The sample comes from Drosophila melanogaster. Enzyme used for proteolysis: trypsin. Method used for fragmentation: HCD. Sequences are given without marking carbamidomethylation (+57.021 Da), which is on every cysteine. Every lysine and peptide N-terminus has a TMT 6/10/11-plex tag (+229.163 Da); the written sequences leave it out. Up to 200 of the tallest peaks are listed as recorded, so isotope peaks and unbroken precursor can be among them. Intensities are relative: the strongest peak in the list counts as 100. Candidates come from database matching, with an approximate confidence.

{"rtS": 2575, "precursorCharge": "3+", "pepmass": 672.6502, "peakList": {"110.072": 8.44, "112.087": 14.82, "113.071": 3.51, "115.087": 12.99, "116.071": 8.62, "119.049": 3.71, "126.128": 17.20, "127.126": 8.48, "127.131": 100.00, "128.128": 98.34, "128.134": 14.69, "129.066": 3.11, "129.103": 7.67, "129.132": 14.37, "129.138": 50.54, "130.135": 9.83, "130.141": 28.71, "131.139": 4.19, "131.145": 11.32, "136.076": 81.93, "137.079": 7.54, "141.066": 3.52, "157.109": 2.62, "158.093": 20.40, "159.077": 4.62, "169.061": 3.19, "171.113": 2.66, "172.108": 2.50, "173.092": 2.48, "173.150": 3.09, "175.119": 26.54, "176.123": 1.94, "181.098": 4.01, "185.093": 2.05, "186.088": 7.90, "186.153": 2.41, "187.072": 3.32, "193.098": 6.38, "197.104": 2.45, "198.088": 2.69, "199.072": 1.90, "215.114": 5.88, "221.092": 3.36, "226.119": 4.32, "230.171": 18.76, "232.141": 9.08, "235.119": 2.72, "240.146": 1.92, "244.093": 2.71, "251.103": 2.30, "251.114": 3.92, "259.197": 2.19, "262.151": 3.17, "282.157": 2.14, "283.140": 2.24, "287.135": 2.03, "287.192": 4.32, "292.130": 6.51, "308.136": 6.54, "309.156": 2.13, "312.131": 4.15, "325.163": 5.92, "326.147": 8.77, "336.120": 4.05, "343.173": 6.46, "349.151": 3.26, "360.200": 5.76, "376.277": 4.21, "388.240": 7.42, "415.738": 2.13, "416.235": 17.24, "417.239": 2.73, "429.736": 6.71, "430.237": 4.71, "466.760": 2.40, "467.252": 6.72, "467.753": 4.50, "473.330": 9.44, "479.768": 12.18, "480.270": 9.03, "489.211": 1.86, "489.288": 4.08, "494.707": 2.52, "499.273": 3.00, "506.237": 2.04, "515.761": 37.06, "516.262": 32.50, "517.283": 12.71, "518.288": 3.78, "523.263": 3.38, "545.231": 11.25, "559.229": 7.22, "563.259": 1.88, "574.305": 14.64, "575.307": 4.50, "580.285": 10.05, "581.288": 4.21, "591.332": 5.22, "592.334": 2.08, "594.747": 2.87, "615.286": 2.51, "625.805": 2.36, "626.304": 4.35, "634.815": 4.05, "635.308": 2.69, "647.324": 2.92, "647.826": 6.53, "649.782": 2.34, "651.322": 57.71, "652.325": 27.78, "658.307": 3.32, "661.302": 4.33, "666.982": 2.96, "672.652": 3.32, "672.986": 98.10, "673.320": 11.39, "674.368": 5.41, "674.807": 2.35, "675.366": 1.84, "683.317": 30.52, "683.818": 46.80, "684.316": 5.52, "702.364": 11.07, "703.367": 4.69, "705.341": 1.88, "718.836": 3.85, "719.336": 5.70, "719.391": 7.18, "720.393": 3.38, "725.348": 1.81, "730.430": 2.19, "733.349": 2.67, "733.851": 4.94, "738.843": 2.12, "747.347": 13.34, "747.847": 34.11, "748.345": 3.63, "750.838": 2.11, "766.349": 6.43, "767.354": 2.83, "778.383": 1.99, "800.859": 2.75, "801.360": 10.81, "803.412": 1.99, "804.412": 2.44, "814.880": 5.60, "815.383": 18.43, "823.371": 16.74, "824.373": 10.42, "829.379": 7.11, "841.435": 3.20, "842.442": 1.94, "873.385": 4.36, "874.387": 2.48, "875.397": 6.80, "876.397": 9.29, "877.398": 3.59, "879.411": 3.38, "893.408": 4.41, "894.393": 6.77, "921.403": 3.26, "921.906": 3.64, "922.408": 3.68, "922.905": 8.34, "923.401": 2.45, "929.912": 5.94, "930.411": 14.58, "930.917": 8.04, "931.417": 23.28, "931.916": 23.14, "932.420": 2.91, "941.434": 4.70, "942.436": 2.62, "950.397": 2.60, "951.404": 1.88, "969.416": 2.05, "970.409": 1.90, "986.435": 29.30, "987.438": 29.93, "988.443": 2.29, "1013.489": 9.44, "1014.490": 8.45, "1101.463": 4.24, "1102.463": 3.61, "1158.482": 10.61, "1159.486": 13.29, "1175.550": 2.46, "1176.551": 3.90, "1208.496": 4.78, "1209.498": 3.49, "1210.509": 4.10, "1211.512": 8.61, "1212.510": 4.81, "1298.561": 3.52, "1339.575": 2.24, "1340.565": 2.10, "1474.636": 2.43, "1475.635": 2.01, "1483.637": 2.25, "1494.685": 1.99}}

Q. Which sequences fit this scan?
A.
#1 GETGQRGDYGDAGYQGR (firm)

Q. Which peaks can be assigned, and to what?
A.
mz,ion
112.087,imm. R-NH3
126.128,tag reporter
127.126,tag reporter
127.131,tag reporter
128.128,tag reporter
128.134,tag reporter
129.066,AG internal
129.132,tag reporter
129.138,tag reporter
130.135,tag reporter
130.141,tag reporter
131.139,tag reporter
131.145,tag reporter
136.076,imm. Y
137.079,imm. Y M+1
141.066,TG-H2O internal
157.109,y1-H2O
158.093,y1-NH3
159.077,TG internal
175.119,y1
176.123,y1 M+1
186.088,GQ internal
187.072,DA internal
193.098,YG-CO internal
215.114,y2-NH3
221.092,YG internal
230.171,tag ion
232.141,y2
244.093,GDA internal
259.197,a1
287.135,TGQ internal
287.192,b1
292.130,YQ internal
336.120,GDY internal
343.173,y3-NH3
349.151,GYQ internal
360.200,y3
388.240,a2
416.235,b2
417.239,b2 M+1
429.736,b6++
430.237,b6++ M+1
489.288,a3
499.273,b3-H2O
506.237,y4-NH3
515.761,b8++
516.262,b8++ M+1
517.283,b3
518.288,b3 M+1
523.263,y4
563.259,y5-NH3
574.305,b4
575.307,b4 M+1
580.285,y5
581.288,y5 M+1
625.805,b10++
651.322,y6
652.325,y6 M+1
666.982,parent-NH3+++
672.652,parent+++
674.368,a5
674.807,b11-NH3++
675.366,a5 M+1
683.317,b11++
683.818,b11++ M+1
684.316,b11++ M+2
702.364,b5
703.367,b5 M+1
718.836,b12++
719.336,b12++ M+1
747.347,b13++
766.349,y7
767.354,y7 M+1
800.859,y15++
823.371,y8
824.373,y8 M+1
841.435,b6-NH3
842.442,b6-NH3 M+1
969.416,y9-NH3
986.435,y9
987.438,y9 M+1
988.443,y9 M+2
1013.489,b8-NH3
1014.490,b8-NH3 M+1
1101.463,y10
1102.463,y10 M+1
1158.482,y11
1159.486,y11 M+1
1176.551,b9-NH3